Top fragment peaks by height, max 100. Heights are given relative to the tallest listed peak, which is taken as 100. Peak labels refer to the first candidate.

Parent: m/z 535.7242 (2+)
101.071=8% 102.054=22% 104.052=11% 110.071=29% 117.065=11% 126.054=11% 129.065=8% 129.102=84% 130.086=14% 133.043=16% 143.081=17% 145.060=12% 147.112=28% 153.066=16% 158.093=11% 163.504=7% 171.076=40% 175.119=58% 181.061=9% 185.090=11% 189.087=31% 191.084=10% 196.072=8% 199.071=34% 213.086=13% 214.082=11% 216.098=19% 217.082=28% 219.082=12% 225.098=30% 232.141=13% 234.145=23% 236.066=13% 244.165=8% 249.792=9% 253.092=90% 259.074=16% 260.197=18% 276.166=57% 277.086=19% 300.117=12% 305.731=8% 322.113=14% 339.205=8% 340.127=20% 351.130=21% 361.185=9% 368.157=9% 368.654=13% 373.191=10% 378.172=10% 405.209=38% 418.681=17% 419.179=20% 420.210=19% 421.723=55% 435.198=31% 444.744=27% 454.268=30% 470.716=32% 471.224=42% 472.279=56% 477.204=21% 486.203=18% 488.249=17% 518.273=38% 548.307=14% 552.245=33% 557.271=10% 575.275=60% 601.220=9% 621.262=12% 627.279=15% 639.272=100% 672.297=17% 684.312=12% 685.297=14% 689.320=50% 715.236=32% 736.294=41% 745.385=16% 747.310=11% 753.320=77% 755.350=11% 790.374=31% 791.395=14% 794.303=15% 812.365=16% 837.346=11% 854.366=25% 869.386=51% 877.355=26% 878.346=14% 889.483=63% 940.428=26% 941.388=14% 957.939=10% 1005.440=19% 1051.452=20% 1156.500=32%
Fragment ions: y1 +R (175.119), y2 +T (276.166), y3 +E (405.209), y4 +M[Oxidation] (552.245), y5 +S (639.272), y6 +N (753.320), y7 +T (854.366), b2 +ES (217.082), y1-NH3 (158.093), y4-CH4SO (488.249), y5-CH4SO (575.275), y5-H2O (621.262), y6-CH4SO (689.320), y6-NH3 (736.294), y6-H2O^2 (368.157), y6-NH3^2 (368.654), y7-NH3 (837.346), y7-H2O^2 (418.681), b2-H2O (199.071), b3-H2O (300.117), a1 (102.054), a2 (189.087), imm. M (104.052)
Best match: ESTNSM[Oxidation]ETR [high, 99%]
PTMs: oxidation on M6
Chemical formula: C39H67N13O20S
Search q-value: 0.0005
Likely also present: GSSGC[Carbamidomethyl]SEAGGAGHEEGR/3 at m/z 535.55, with b2 (145.060), y2 (232.141), y3 (361.185), y8 (812.365), y9 (869.386), y10 (940.428), y12 (1156.500)

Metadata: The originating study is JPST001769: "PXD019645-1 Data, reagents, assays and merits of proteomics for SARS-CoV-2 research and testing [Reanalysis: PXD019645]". Digestion of the proteins employed trypsin. These spectra were measured on Orbitrap Fusion Lumos.